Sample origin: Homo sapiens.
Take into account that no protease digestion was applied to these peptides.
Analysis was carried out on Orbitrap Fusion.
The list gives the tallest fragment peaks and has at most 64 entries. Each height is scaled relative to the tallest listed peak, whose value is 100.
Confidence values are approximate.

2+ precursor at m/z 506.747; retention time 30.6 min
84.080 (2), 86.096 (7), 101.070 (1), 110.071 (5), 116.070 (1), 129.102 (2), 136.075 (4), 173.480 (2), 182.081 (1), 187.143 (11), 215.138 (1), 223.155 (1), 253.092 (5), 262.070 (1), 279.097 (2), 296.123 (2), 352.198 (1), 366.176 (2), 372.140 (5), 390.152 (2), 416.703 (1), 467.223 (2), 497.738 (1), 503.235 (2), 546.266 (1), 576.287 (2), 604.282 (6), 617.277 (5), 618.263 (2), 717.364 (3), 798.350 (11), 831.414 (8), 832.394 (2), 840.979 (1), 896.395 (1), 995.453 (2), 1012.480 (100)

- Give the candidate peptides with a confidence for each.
  TIHDHINY (confidence 0.99)

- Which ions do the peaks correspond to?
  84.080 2 ?
86.096 7 imm L/I
101.070 1 ?
110.071 5 imm H
116.070 1 ?
129.102 2 ?
136.075 4 imm Y
173.480 2 ?
182.081 1 y1
187.143 11 a2
215.138 1 b2
223.155 1 ?
253.092 5 ?
262.070 1 ?
279.097 2 y2-NH3
296.123 2 y2
352.198 1 b3
366.176 2 internal IHD
372.140 5 ?
390.152 2 internal HDH
416.703 1 ?
467.223 2 b4
497.738 1 parent-H2O++
503.235 2 internal IHDH
546.266 1 y4
576.287 2 a5
604.282 6 b5
617.277 5 ?
618.263 2 ?
717.364 3 b6
798.350 11 y6
831.414 8 b7
832.394 2 ?
840.979 1 ?
896.395 1 ?
995.453 2 ?
1012.480 100 parent

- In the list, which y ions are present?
  y1, y2, y4 and y6.

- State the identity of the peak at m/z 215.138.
  The annotation at m/z 215.138 is b2, which stands for the first 2 residues (TI), charge 1+.